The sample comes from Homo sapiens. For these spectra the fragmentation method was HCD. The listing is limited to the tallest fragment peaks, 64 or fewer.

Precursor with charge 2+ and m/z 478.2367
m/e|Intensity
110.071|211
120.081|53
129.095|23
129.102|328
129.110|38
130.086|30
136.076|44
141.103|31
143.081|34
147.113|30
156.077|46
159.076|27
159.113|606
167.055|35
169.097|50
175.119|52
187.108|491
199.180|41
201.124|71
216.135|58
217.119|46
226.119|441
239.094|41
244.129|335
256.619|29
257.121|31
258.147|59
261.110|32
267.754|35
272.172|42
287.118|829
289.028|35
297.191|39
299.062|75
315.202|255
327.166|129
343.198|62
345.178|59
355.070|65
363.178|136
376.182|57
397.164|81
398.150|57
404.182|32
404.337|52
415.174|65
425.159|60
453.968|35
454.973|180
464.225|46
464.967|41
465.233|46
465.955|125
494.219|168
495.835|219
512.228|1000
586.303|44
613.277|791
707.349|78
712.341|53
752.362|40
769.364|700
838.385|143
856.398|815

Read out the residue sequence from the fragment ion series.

Since the precursor at m/z 478.2367 has charge 2+, its neutral mass is 954.459 Da.

y ladder (C-terminus first), start = water + proton (19.018):
y2 287.118: +268.100 = a mass that would fit H + M
y3 415.174: +128.056 = Q
y4 512.228: +97.054 = P
y5 613.277: +101.049 = T
y6 712.341: +99.064 = V
y7 769.364: +57.023 = G
y8 856.398: +87.034 = S
Intact peptide (MH+) less the final y ion: 99.07 = V

b series (read from the N-terminus; start 1.007, a proton):
b2 187.108: +186.101 = a mass that would fit S + V
b3 244.129: +57.021 = G
b4 343.198: +99.069 = V

Sequence with mass gaps: VSGVTPQ[268.100 Da].

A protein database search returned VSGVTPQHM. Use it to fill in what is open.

HM weighs 268.099, for the gap of 268.100.
Peptide mass: 954.459 Da (calculated).

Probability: 99%
Peaks accounted for: 287.12 y2 | 415.17 y3 | 512.23 y4 | 256.62 y4^2 | 613.28 y5 | 712.34 y6 | 769.36 y7 | 856.40 y8 | 187.11 b2 | 244.13 b3 | 343.20 b4 | 397.16 y3-H2O | 398.15 y3-NH3 | 494.22 y4-H2O | 376.18 y7-H2O^2 | 838.39 y8-H2O | 169.10 b2-H2O | 226.12 b3-H2O | 159.11 a2 | 216.14 a3 | 315.20 a4 | 201.12 internal VT | 258.15 internal GVT | 327.17 internal TPQ | 345.18 internal SGVT | 363.18 internal PQH | 464.23 internal TPQH | 110.07 imm. H